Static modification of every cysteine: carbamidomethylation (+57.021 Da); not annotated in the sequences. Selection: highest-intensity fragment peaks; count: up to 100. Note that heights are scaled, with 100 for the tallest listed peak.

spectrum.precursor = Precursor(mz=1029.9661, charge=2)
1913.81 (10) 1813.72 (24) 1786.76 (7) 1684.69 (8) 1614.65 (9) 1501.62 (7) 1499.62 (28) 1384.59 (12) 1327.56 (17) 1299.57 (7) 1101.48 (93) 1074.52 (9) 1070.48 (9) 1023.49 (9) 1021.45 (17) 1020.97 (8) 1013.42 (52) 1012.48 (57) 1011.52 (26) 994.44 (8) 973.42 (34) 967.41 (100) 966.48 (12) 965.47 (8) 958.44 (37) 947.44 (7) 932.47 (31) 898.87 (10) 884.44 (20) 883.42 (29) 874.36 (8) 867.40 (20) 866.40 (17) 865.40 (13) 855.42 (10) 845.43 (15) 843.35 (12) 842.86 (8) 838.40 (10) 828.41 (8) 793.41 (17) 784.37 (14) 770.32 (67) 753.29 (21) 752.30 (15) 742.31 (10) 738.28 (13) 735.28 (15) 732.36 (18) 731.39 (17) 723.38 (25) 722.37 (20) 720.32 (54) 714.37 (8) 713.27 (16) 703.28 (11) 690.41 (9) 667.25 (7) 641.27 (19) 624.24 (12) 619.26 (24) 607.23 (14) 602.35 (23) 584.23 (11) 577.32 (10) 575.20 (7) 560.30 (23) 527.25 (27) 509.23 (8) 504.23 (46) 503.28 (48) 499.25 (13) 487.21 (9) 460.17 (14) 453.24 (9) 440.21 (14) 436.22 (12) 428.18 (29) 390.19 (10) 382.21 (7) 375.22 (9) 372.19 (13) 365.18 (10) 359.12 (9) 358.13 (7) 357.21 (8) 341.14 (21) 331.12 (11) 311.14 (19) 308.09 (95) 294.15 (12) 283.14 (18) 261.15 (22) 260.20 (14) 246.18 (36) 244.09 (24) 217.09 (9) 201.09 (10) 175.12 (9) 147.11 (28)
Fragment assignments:
y(1) +K: 147.11
y(2) +V: 246.18
y(3) +E: 375.22
y(5) +NA: 560.30
y(7) +GD: 732.36
y(9) +PE: 958.44
y(16)^2: 865.40
y(18)^2 +EE: 994.44
b(2) +AE: 201.09
b(9): 973.42
b(9)^2: 487.21
b(10) +Q: 1101.48
b(12) +PE: 1327.56
b(13) +G: 1384.59
b(14) +D: 1499.62
b(16) +NA: 1684.69
b(16)^2: 842.86
b(17) +E: 1813.72
y(3)-18: 357.21
b(17)-17^2: 898.87
a(12): 1299.57
p-18^2: 1020.97
p-17^2: 1021.45
internal GDNA: 358.13
internal PEGDNA: 584.23
Best candidate: AEEAARESEQPEGDNAEVK
Posterior probability: 99%
Chemical formula: C82H131N25O37; Theoretical neutral mass: 2057.9138 Da; Mass error: +1.9 ppm; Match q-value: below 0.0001; From protein: Paralemmin-1 (palm1a, A0A8M2B2U8); Observed mass: 2057.918 Da

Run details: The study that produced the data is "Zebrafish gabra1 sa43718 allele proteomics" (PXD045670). The sample analysed here came from Danio rerio. Sample conditions: material: whole brain homogenate. Enzyme: trypsin. Spectra were acquired on Q Exactive.